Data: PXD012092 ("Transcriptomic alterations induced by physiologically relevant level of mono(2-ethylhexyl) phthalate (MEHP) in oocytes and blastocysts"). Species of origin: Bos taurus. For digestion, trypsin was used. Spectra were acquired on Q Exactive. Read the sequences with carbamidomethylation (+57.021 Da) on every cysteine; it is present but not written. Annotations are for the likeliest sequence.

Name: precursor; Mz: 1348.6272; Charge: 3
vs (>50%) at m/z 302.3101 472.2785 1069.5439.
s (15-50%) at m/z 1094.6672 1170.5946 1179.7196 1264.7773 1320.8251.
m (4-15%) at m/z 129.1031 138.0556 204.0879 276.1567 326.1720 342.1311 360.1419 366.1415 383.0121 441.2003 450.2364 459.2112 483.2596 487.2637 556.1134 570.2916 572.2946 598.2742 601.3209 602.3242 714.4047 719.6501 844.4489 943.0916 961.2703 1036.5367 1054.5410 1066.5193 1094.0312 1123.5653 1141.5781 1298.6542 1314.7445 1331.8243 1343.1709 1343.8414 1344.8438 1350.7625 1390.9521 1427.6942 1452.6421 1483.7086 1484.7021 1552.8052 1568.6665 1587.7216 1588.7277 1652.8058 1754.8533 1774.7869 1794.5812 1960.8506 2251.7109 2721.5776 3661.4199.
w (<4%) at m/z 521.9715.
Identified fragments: 276.1567: y_2 +EK; 472.2785: y_4 +PV; 601.3209: y_5 +E; 714.4047: y_6 +L; 1069.5439: y_9 +PEE; 1170.5946: y_10 +T; 1298.6542: y_11 +Q; 1427.6942: y_12 +E; 1587.7216: y_13 +C; 360.1419: b_3 +ETE; 459.2112: b_4 +V; 572.2946: b_5 +I; 1054.5410: b_10; 1141.5781: b_11 +S; 1652.8058: b_16; 129.1031: y_1-H2O; 342.1311: b_3-H2O; 441.2003: b_4-H2O; 1036.5367: b_10-H2O; 1123.5653: b_11-H2O; 326.1720: int EPV; 598.2742: int PEELE
Assignment: ETEVIKGPAESPDEGITTTEGEGECEQTPEELEPVEK, probability 90%
Modified residues: only the fixed ones
Elemental formula: C168H267N41O72S
Backbone bonds with an ion: 15 of 36
Taxon: Bos taurus